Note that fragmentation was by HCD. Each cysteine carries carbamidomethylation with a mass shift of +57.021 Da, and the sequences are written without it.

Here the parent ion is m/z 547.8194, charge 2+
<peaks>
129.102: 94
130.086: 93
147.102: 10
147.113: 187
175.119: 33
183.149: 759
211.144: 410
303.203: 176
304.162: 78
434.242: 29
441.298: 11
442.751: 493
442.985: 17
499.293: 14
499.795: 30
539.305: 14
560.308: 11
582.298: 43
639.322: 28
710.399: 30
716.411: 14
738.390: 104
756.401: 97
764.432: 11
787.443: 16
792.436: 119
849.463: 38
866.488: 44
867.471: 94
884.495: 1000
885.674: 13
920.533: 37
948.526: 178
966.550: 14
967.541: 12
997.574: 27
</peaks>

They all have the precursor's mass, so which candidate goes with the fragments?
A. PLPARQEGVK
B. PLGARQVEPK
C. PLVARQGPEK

The answer is A.

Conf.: 99%
Interpreted peaks:
ion	m/z
y(1)-H2O	129.102
y(1)-NH3	130.086
y(1)	147.113
a(2)	183.149
b(2)	211.144
y(3)	303.203
y(8)-NH3²⁺	434.242
y(8)²⁺	442.751
y(9)²⁺	499.293
precursor-NH3²⁺	539.305
y(5)	560.308
internal PARQE	582.298
internal PARQEG	639.322
y(6)	716.411
y(7)	787.443
b(7)	792.436
b(8)	849.463
y(8)-H2O	866.488
y(8)-NH3	867.471
y(8)	884.495
a(9)	920.533
b(9)	948.526
y(9)	997.574